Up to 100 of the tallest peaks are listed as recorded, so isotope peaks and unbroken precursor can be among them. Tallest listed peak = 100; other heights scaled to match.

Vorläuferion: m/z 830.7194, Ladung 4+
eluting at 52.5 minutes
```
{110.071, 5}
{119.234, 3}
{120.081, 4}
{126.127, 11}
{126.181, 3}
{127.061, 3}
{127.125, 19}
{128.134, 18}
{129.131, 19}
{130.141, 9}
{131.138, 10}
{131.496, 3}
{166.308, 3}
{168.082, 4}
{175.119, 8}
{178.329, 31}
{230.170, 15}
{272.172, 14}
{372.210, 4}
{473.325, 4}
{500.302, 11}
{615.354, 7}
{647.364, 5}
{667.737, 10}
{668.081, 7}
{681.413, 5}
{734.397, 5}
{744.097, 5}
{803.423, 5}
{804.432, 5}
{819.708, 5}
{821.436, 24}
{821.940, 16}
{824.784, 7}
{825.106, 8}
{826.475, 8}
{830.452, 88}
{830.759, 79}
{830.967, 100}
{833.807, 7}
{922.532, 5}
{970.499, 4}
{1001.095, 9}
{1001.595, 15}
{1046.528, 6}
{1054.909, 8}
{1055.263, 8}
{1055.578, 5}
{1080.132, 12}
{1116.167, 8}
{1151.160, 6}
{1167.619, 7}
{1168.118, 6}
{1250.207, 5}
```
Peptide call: (tmt)-GNVFSSPTAAGTPNK(tmt)ETAGLK(tmt)VGVSSR
How sure: 0.90
Mods: a TMT 6/10/11-plex tag on the N-terminus, a TMT 6/10/11-plex tag on K15 and a TMT 6/10/11-plex tag on K21
Molecular formula: C136[13C]12H246N37[15N]3O45
Intensity explained: 34%
Protein match: Caldesmon (CALD1, Q05682)
Position in protein: 719-745
Organism: Homo sapiens
Residues whose order the peaks leave open: G1-V3, P7-T8, G11-T12, P13-S26
Fragment matches: imm(F) (120.081), tag reporter (126.127), tag reporter (127.125), tag reporter (128.134), tag reporter (129.131), tag reporter (130.141), tag reporter (131.138), y1 (175.119), whole tag (230.170), b3 (500.302), b4 (647.364), y15 3+ (667.737), b5 (734.397), y18 3+ (744.097), b6-H2O (803.423), b6 (821.436), p-NH3 4+ (826.475), y21 3+ (833.807), y15 2+ (1001.095), y15 2+ 13C (1001.595), y17 2+ (1080.132), y19 2+ (1151.160), y21 2+ (1250.207)

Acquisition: Organism: Homo sapiens. Sample conditions: material: cultured cells. Proteins were digested with trypsin. Spectra from Orbitrap Fusion Lumos, fragmentation method HCD.